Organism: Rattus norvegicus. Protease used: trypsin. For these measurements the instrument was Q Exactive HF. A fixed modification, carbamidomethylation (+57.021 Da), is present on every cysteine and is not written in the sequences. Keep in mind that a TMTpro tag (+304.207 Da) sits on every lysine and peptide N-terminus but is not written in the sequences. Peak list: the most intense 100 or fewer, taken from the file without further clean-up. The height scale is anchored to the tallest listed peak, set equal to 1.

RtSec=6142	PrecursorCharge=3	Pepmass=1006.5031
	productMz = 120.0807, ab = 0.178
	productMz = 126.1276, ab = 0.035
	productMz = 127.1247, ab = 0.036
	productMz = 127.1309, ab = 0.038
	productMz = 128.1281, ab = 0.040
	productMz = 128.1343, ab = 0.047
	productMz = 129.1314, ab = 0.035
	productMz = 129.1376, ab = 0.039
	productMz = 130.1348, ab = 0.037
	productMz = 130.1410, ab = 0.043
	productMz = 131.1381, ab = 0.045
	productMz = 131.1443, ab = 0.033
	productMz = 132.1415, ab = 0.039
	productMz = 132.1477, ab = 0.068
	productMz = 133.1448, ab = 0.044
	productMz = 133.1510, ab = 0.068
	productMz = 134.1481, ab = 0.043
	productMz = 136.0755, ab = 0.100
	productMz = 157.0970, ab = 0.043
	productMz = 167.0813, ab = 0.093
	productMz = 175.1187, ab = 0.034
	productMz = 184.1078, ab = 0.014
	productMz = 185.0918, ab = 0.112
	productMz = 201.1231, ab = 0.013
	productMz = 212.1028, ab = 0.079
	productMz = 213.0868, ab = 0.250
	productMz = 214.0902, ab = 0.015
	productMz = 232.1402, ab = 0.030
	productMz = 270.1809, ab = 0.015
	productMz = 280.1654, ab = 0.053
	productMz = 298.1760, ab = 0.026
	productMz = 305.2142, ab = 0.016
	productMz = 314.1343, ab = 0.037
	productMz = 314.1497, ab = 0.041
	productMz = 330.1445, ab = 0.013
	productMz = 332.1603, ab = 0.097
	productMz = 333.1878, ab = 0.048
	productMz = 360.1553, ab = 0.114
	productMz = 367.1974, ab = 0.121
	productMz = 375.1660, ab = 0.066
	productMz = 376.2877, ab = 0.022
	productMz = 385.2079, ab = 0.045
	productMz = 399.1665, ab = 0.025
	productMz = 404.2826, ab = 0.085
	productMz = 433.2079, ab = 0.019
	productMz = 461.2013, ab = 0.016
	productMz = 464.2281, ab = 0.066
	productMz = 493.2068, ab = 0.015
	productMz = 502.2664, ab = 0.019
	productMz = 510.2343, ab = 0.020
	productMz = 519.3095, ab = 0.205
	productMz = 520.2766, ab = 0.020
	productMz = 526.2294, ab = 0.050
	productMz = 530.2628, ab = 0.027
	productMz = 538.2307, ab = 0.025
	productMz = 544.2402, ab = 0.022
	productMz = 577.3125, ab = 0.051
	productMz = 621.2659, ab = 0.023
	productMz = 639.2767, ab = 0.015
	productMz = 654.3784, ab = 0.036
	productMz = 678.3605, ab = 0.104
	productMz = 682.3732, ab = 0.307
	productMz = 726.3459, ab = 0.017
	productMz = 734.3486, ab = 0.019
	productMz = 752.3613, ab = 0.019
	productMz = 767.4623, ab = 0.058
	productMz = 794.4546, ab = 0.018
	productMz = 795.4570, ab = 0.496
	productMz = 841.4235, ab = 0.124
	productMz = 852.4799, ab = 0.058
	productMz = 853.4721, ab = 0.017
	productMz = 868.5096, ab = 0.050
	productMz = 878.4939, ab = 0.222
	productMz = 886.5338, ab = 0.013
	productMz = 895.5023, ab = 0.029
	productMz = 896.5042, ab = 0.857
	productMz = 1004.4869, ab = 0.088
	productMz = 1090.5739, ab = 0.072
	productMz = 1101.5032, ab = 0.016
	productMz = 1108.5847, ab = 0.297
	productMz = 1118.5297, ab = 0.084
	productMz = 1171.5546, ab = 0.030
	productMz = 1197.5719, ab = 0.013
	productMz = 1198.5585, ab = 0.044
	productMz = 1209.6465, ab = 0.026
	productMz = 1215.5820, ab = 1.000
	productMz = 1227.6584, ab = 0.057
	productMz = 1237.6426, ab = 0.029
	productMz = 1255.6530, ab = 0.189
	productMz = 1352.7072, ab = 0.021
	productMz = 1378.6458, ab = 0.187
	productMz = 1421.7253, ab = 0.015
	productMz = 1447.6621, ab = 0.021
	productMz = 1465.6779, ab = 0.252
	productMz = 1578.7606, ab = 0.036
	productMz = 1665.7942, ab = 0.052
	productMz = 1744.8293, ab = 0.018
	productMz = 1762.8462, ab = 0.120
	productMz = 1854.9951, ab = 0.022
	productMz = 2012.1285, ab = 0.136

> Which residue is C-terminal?
Arginine, i.e. R.

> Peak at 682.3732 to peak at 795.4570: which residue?
Observed difference: 113.0838. Matching residue: leucine or isoleucine (L/I). Residue mass: 113.0841.

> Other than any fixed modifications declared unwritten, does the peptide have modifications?
No, there is none to report.

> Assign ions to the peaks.
120.0807 imm(F) | 126.1276 tag reporter | 127.1247 tag reporter | 127.1309 tag reporter | 128.1281 tag reporter | 128.1343 tag reporter | 129.1314 tag reporter | 129.1376 tag reporter | 130.1348 tag reporter | 130.1410 tag reporter | 131.1381 tag reporter | 131.1443 tag reporter | 132.1415 tag reporter | 132.1477 tag reporter | 133.1448 tag reporter | 133.1510 tag reporter | 134.1481 tag reporter | 136.0755 imm(Y) | 157.0970 internal PS-28 | 167.0813 internal PS-18 | 175.1187 y1 | 184.1078 internal PN-28 | 185.0918 internal PS | 201.1231 internal SL | 212.1028 internal PN | 213.0868 internal PD | 214.0902 internal PD 13C | 232.1402 y2 | 280.1654 internal PSL-18 | 298.1760 internal PSL | 305.2142 whole tag | 314.1343 internal TPD | 314.1497 internal FPS-18 | 332.1603 internal FPS | 333.1878 y3 | 360.1553 internal PDF | 375.1660 internal YPN | 376.2877 a1 | 385.2079 internal PSLS | 404.2826 b1 | 461.2013 internal TPDF | 464.2281 y4 | 519.3095 b2 | 538.2307 internal YPNY | 544.2402 internal PDFPS | 577.3125 y5 | 639.2767 internal PNYYT | 654.3784 a3 | 678.3605 y6 | 682.3732 b3 | 752.3613 internal PNYYTL | 767.4623 a4 | 795.4570 b4 | 841.4235 y7 | 868.5096 a5 | 878.4939 b5-18 | 896.5042 b5 | 1004.4869 y8 | 1090.5739 b7-18 | 1101.5032 y9-17 | 1108.5847 b7 | 1118.5297 y9 | 1197.5719 y10-18 | 1198.5585 y10-17 | 1215.5820 y10 | 1227.6584 a8 | 1237.6426 b8-18 | 1255.6530 b8 | 1352.7072 b9 | 1378.6458 y11 | 1421.7253 b10-18 | 1447.6621 y12-18 | 1465.6779 y12 | 1578.7606 y13 | 1665.7942 y14 | 1744.8293 y15-18 | 1762.8462 y15

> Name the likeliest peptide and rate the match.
{"VDYLTPDFPSLSYPNYYTLMTGR": "confident"}